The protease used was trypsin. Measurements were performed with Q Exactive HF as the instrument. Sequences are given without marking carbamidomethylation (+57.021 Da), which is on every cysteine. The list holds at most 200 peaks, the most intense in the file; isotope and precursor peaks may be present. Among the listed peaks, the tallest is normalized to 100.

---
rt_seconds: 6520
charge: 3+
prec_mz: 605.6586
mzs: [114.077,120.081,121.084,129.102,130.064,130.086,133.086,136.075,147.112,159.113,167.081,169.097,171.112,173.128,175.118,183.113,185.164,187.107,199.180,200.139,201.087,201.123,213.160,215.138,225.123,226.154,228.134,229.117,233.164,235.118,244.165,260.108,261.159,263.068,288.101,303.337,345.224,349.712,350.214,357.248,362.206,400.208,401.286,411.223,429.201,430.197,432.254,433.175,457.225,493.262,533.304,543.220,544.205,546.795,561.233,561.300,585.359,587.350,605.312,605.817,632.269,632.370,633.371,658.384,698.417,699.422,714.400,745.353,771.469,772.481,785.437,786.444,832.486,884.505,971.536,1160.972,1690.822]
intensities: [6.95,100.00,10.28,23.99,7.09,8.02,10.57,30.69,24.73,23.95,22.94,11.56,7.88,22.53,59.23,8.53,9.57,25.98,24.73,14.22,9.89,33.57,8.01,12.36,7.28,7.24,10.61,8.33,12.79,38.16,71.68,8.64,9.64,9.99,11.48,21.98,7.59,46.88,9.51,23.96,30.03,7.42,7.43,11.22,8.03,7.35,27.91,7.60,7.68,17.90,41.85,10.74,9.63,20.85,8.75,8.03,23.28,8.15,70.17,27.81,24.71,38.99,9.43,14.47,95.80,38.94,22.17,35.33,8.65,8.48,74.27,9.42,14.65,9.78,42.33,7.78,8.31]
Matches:
  QAVM(ox)DALVSVAELDLPK - almost certain, 99%
Mods: oxidation on M4 | Formula: C79H135N19O27S | Explained intensity: 27% | Precursor neutral mass: 1813.954 Da
Annotated peaks: y(1)-18 = 129.102 | y(1)-17 = 130.086 | y(1) = 147.112 | y(2)-18 = 226.154 | y(2) = 244.165 | y(3) = 357.248 | internal AVM(ox)D = 433.175 | b(5)-18 = 543.220 | b(5)-17 = 544.205 | b(5) = 561.233 | y(5) = 585.359 | b(6) = 632.269 | y(6) = 714.400 | b(7) = 745.353 | y(7) = 785.437 | y(7) M+1 = 786.444 | y(8) = 884.505 | y(9) = 971.536